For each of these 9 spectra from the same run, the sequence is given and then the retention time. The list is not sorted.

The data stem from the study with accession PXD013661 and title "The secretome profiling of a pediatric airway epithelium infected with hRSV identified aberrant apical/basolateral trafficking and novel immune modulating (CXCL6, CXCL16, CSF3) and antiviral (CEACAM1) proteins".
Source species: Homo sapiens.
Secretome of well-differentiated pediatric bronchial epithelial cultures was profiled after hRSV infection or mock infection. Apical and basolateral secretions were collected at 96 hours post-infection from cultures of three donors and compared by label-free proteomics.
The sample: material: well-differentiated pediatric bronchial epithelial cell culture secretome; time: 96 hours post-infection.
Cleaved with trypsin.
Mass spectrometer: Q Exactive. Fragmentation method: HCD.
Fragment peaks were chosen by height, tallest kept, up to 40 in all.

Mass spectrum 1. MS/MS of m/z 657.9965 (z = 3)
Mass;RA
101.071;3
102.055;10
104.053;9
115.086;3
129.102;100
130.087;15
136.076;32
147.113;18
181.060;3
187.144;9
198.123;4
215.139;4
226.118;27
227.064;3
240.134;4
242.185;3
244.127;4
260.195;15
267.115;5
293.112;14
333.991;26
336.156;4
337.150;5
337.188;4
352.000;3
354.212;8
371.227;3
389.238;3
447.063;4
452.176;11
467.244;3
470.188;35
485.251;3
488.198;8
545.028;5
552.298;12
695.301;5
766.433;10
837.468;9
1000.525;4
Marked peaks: 101.071 imm. Q; 102.055 a1; 104.053 imm. M; 129.102 y1-H2O; 130.087 y1-NH3; 136.076 imm. Y; 147.113 y1; 187.144 int TI-CO; 198.123 int PQ-CO; 215.139 int TI; 226.118 int PQ; 227.064 b2-H2O; 242.185 y2-H2O; 244.127 int DK; 260.195 y2; 293.112 int YE; 336.156 int YAT; 354.212 int PQK; 371.227 y3-H2O; 389.238 y3; 470.188 b4-H2O; 485.251 int PQKM; 488.198 b4; 552.298 y4; 695.301 b6-H2O; 766.433 y6; 837.468 y7; 1000.525 y8
Candidate: EDKDPQKMYATIYELK
How sure: 99%
Retention time: 51.4 min

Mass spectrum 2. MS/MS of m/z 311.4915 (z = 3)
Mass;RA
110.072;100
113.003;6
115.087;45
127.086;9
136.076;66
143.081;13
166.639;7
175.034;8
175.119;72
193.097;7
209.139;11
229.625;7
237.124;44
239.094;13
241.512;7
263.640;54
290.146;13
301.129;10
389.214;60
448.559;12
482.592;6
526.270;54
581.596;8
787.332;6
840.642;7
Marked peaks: 110.072 imm. H; 115.087 a2; 136.076 imm. Y; 143.081 b2; 175.119 y1; 263.640 y4++; 290.146 y2; 301.129 int YH; 389.214 y3; 526.270 y4
Candidate: AATYHVDR
How sure: 99%
Retention time: 22.0 min

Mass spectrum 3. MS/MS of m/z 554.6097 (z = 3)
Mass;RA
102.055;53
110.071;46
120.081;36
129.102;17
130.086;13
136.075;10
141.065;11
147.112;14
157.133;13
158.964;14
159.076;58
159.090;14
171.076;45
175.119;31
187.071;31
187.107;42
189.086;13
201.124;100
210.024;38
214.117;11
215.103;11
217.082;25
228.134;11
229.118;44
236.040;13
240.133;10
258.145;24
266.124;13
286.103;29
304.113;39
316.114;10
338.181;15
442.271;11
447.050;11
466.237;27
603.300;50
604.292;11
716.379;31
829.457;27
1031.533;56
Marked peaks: 102.055 imm. E; 110.071 imm. H; 136.075 imm. Y; 171.076 int ST-H2O; 175.119 y1; 187.107 int VS; 189.086 int ST; 201.124 a2; 215.103 int DV; 217.082 int ES; 229.118 b2; 266.124 int HQ; 286.103 int STD-H2O; 304.113 int STD; 338.181 y2; 466.237 y3; 603.300 y4; 716.379 y5; 829.457 y6; 1031.533 y8
Candidate: VESTDVSDLLHQYR
How sure: 99%
Retention time: 51.3 min

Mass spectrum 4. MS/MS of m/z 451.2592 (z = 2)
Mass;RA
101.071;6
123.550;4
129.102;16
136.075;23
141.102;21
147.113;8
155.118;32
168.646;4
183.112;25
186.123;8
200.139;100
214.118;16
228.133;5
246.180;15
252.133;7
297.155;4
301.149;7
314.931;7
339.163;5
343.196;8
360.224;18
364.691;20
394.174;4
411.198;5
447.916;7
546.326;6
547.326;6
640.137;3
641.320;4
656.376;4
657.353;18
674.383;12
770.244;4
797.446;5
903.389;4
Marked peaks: 101.071 imm. Q; 129.102 y1-H2O; 147.113 y1; 186.123 int VN-CO; 200.139 a2; 214.118 int VN; 228.133 b2; 246.180 y2; 301.149 int SVN; 339.163 b3-NH3; 343.196 y3-NH3; 360.224 y3; 546.326 y5; 656.376 y6-H2O; 657.353 y6-NH3; 674.383 y6
Candidate: NIQSVNVK
How sure: 99%
Retention time: 26.4 min

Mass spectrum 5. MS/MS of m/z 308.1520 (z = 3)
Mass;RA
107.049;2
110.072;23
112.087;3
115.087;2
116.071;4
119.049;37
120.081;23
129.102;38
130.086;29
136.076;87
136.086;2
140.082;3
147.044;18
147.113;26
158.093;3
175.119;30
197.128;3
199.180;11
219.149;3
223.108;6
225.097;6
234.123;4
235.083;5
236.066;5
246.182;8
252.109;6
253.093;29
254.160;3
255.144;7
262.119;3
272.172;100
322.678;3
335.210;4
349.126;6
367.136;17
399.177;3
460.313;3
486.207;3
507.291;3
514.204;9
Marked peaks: 110.072 imm. H; 120.081 imm. F; 129.102 y1-H2O; 130.086 y1-NH3; 136.076 imm. Y; 147.113 y1; 197.128 y3++; 246.182 y2; 322.678 y5++; 367.136 int DHN; 399.177 int HNF; 507.291 y4; 514.204 int DHNF
Candidate: YDHNFVK
How sure: 99%
Retention time: 27.9 min

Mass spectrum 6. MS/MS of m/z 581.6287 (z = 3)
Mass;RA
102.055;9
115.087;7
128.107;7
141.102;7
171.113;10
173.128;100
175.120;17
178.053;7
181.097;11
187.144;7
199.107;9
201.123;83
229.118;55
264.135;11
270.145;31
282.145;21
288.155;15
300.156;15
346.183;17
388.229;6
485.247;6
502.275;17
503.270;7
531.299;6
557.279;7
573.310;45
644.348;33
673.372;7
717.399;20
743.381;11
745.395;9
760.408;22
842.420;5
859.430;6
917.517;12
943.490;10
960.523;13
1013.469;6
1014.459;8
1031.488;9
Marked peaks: 102.055 imm. E; 171.113 int LG; 175.120 y1; 181.097 int PT-H2O; 199.107 int PT; 201.123 a2; 229.118 b2; 270.145 int APT; 282.145 b3-H2O; 300.156 b3; 388.229 y3; 485.247 y4-NH3; 502.275 y4; 573.310 y5; 644.348 y6; 745.395 y7; 842.420 y8-NH3; 859.430 y8; 1013.469 y10-H2O; 1014.459 y10-NH3; 1031.488 y10
Candidate: VEAPTTLGDNTAANNVR
How sure: 99%
Retention time: 38.0 min

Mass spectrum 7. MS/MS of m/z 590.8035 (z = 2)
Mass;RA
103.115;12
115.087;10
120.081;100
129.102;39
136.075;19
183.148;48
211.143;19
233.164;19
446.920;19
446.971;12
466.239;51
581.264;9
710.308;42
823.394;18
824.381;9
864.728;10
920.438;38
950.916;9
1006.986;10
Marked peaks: 120.081 imm. F; 183.148 int PL-CO; 211.143 int PL; 233.164 a2; 466.239 y4; 581.264 y5; 710.308 y6; 823.394 y7; 920.438 y8
Candidate: LFPLEDGSFR
How sure: 99%
Retention time: 59.2 min

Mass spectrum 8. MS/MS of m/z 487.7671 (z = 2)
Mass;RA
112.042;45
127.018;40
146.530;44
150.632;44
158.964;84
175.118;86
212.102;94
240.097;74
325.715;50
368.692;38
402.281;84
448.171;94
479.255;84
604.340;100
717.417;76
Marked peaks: 175.118 y1; 240.097 b2-H2O; 402.281 y3; 479.255 prec-NH3++; 604.340 y5; 717.417 y6
Candidate: QELSDKVR
How sure: 99%
Retention time: 23.4 min

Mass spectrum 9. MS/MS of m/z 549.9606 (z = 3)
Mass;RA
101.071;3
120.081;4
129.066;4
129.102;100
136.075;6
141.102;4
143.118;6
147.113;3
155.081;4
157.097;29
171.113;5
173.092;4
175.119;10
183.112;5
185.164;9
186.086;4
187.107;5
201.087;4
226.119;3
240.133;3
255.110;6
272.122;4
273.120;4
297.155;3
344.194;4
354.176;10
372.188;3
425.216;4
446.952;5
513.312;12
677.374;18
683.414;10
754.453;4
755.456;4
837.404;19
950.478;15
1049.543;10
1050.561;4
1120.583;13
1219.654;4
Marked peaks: 101.071 int AG-CO; 129.066 int AG; 129.102 a2; 136.075 imm. Y; 143.118 int VA-CO; 147.113 y1; 157.097 b2; 171.113 int VA; 186.086 int AGG; 187.107 int SV; 273.120 int AGGS; 677.374 y5; 837.404 y6; 950.478 y7; 1049.543 y8; 1050.561 b12-H2O; 1120.583 y9; 1219.654 y10
Candidate: GVAGGSVAVLC[Carbamidomethyl]PYNRK
How sure: 99%
Retention time: 43.7 min